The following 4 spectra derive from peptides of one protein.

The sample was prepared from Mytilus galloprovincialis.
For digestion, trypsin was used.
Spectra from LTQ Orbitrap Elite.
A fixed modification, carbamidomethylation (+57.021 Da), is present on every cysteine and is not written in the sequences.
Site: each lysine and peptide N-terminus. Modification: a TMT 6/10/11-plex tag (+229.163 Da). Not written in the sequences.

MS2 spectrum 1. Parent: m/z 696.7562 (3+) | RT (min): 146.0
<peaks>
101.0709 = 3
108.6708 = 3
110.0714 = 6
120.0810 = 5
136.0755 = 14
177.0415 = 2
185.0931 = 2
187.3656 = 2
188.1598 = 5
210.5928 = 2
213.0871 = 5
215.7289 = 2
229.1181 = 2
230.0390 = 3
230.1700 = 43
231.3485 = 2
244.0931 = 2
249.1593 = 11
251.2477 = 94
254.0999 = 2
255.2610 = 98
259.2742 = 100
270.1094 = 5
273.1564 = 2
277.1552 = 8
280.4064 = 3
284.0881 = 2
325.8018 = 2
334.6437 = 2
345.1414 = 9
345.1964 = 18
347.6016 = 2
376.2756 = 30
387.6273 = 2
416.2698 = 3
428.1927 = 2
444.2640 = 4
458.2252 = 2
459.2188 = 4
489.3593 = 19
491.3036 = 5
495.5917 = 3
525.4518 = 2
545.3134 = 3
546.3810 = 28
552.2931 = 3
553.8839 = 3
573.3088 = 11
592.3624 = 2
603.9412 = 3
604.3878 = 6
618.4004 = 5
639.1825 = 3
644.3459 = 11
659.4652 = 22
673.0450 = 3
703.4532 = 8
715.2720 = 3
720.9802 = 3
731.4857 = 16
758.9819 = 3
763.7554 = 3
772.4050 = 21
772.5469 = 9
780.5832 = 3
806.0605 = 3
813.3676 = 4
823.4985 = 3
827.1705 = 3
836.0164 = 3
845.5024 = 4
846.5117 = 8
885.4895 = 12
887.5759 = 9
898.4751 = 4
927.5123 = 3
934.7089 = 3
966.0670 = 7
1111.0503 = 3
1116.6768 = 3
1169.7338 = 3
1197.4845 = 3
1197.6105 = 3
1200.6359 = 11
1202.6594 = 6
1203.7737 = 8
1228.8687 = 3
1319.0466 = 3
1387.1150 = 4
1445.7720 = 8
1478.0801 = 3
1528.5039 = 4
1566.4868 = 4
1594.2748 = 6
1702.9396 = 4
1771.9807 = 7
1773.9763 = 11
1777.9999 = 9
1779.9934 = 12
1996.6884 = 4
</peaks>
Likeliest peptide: DVEAQIKDLELK, probability 0.99
Marked peaks: 101.0709: imm(Q); 230.1700: whole tag; 345.1964: b1; 376.2756: y1; 416.2698: a2; 444.2640: b2; 489.3593: y2; 545.3134: a3; 573.3088: b3; 618.4004: y3; 644.3459: b4; 731.4857: y4; 772.4050: b5; 846.5117: y5; 885.4895: b6; 1203.7737: y6

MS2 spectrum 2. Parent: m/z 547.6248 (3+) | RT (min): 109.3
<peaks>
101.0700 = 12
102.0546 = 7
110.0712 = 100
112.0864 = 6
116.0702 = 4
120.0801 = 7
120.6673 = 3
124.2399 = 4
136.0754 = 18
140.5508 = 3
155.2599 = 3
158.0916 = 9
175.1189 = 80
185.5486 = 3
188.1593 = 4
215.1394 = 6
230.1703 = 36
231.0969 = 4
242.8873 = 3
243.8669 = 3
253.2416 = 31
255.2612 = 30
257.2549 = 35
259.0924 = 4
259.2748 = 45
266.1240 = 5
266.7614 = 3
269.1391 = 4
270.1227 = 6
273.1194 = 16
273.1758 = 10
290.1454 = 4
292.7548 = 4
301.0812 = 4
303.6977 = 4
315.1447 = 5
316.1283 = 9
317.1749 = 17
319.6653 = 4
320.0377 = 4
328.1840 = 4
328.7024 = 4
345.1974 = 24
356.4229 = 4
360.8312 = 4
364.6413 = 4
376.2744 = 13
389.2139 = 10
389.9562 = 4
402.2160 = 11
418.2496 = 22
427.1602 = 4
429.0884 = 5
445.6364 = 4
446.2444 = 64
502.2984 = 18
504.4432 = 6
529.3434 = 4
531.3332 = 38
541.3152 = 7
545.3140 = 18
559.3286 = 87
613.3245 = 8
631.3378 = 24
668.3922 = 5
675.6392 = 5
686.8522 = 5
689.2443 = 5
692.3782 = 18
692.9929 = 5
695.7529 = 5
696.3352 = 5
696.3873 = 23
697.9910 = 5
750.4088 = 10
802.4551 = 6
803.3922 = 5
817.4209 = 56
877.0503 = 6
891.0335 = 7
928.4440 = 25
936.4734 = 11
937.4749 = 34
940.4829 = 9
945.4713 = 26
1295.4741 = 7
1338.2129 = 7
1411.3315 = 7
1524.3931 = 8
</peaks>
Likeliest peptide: DTIHQWELVDR, probability 0.99
Marked peaks: 101.0700: imm(Q); 102.0546: imm(E); 110.0712: imm(H); 112.0864: imm(R-NH3); 158.0916: y1-NH3; 175.1189: y1; 215.1394: internal TI; 230.1703: whole tag; 266.1240: internal HQ; 273.1194: y2-NH3; 290.1454: y2; 315.1447: internal QW; 316.1283: internal WE; 328.1840: internal LVD; 345.1974: b1; 389.2139: y3; 418.2496: a2; 446.2444: b2; 502.2984: y4; 531.3332: a3; 541.3152: b3-H2O; 559.3286: b3; 613.3245: y5-H2O; 631.3378: y5; 668.3922: a4; 696.3873: b4; 817.4209: y6; 928.4440: y7-NH3; 945.4713: y7

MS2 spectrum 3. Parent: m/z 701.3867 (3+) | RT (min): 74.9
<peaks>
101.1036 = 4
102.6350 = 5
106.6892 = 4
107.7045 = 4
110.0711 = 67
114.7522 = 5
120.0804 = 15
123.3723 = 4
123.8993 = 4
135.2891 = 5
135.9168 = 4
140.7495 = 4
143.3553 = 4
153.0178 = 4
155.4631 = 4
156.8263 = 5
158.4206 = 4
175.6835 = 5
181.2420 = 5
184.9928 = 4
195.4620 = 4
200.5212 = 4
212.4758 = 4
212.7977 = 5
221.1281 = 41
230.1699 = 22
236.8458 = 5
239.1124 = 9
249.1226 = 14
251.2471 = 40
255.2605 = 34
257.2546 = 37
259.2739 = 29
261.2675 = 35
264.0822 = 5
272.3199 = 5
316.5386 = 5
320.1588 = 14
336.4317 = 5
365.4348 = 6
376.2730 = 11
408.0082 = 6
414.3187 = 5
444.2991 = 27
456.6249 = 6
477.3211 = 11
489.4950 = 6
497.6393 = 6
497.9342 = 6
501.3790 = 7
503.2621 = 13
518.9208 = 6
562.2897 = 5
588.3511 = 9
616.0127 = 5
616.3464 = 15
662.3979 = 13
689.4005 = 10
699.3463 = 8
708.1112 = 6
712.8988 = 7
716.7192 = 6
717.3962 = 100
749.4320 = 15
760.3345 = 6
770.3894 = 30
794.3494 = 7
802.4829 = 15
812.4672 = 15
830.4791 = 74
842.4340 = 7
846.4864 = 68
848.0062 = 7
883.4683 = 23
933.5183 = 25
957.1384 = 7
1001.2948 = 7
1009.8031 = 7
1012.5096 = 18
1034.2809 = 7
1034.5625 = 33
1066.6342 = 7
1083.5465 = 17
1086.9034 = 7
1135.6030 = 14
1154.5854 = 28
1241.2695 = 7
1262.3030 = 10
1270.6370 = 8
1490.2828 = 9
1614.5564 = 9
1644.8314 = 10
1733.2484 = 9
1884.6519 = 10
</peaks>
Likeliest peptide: SGELTLHTTSPSGQTK, probability 0.99
Marked peaks: 110.0711: imm(H); 230.1699: whole tag; 376.2730: y1; 477.3211: y2; 503.2621: b3; 588.3511: y3-NH3; 616.3464: b4; 662.3979: y4; 689.4005: a5; 717.3962: b5; 749.4320: y5; 802.4829: a6; 812.4672: b6-H2O; 830.4791: b6; 846.4864: y6; 933.5183: y7; 1034.5625: y8; 1135.6030: y9

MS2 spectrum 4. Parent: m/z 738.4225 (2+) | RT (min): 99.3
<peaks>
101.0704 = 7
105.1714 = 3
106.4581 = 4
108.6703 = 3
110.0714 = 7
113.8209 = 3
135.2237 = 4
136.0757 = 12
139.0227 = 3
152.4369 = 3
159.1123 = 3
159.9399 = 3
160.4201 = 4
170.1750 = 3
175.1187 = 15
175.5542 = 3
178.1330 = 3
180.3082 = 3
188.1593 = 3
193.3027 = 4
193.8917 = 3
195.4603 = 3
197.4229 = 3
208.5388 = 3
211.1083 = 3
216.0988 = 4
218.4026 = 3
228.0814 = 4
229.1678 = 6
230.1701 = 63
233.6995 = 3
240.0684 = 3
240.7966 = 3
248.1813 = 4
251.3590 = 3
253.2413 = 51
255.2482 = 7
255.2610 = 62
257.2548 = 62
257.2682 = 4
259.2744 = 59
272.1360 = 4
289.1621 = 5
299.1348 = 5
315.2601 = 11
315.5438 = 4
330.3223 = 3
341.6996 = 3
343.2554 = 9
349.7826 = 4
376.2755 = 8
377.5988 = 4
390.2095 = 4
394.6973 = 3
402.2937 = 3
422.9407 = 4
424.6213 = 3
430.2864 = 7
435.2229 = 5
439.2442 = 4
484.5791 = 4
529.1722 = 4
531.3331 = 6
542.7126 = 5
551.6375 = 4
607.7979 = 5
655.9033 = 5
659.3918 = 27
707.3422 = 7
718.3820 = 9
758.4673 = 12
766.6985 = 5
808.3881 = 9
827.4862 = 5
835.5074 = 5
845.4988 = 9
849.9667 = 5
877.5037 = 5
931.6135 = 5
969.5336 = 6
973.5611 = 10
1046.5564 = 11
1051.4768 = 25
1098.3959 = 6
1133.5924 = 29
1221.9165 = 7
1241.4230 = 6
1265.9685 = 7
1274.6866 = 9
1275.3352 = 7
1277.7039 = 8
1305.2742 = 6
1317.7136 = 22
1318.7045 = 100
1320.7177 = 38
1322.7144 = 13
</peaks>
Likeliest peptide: LSTQVSQLTNR, probability 0.99
Marked peaks: 101.0704: imm(Q); 175.1187: y1; 230.1701: whole tag; 272.1360: y2-NH3; 289.1621: y2; 315.2601: a1; 343.2554: b1; 390.2095: y3; 402.2937: a2; 430.2864: b2; 531.3331: b3; 659.3918: b4; 718.3820: y6; 758.4673: b5; 827.4862: b6-H2O; 845.4988: b6; 973.5611: b7; 1046.5564: y9; 1133.5924: y10

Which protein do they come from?
Nesprin-1 (MGAL_10B088968, A0A8B6F2T3).